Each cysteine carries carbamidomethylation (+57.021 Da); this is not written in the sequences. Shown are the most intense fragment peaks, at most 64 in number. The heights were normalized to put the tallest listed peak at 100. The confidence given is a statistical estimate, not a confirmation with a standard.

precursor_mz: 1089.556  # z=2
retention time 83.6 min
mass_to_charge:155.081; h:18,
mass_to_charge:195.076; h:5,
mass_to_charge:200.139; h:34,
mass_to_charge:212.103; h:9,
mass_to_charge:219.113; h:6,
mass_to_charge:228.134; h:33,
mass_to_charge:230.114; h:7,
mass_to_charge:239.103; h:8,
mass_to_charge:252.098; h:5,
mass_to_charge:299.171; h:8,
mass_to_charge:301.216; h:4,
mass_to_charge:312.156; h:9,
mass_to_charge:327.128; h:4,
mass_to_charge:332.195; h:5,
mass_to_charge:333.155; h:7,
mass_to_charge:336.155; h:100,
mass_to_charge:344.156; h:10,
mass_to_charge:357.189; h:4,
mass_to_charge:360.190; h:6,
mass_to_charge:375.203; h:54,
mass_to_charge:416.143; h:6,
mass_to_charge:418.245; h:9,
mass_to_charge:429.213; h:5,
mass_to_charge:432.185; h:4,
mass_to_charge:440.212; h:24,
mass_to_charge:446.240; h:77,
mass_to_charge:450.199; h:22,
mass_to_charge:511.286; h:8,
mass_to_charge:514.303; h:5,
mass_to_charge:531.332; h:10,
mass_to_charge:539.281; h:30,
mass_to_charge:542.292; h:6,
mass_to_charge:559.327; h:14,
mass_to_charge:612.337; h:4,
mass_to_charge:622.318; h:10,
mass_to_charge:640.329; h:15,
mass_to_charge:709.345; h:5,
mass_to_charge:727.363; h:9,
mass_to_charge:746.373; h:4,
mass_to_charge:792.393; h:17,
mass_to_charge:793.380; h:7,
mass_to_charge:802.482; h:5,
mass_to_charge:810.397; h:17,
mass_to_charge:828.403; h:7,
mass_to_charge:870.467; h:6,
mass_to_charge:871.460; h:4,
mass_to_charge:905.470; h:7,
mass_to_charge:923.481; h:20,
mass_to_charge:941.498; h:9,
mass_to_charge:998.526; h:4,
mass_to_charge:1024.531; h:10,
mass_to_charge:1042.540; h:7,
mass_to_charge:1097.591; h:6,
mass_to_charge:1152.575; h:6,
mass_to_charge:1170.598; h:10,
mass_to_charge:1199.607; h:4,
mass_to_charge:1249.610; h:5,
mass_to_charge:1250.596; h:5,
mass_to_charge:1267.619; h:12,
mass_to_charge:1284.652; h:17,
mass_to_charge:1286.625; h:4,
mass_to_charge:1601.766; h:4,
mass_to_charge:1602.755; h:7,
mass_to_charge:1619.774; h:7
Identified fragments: 239.10 (y2 +GY), 336.16 (y3 +P), 450.20 (y4 +N), 792.39 (y7 +ITQ), 1619.77 (y15), 228.13 (b2 +NI), 375.20 (b3 +F), 446.24 (b4 +A), 559.33 (b5 +I), 870.47 (b8 +PAE(me)), 998.53 (b9 +Q), 1097.59 (b10 +V), 432.19 (y4-18), 1601.77 (y15-18), 1602.76 (y15-17), 357.19 (b3-18), 429.21 (b4-17), 542.29 (b5-17), 200.14 (a2), 418.25 (a4), 531.33 (a5), 155.08 (int. PG), 212.10 (int. NP), 219.11 (int. FA), 230.11 (int. TQ), 312.16 (int. PAE(me)), 332.20 (int. IFA), 344.16 (int. TQN), 440.21 (int. PAE(me)Q), 539.28 (int. PAE(me)QV), 640.33 (int. PAE(me)QVT)
Top hit: NIFAIPAE(me)QVTSTITQNPGY [85%]
Modifications: methylation on E8
Monoisotopic mass: 2177.1004 Da
Share of listed intensity explained: 70%
Bonds covered: 11 of 19
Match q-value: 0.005
Protein: Outer membrane protein (PBR_0331, D8DXY2)
Species: Segatella baroniae
Residues the ladder does not order: N1-I2, P6-E8, T11-T13, I14-Q16, G19-Y20

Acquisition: Material from Segatella baroniae B14 was analysed. The sample: strain: B14; material: cells; medium: M2-B. Protease used: trypsin. Recorded with HCD fragmentation (instrument: Q Exactive HF).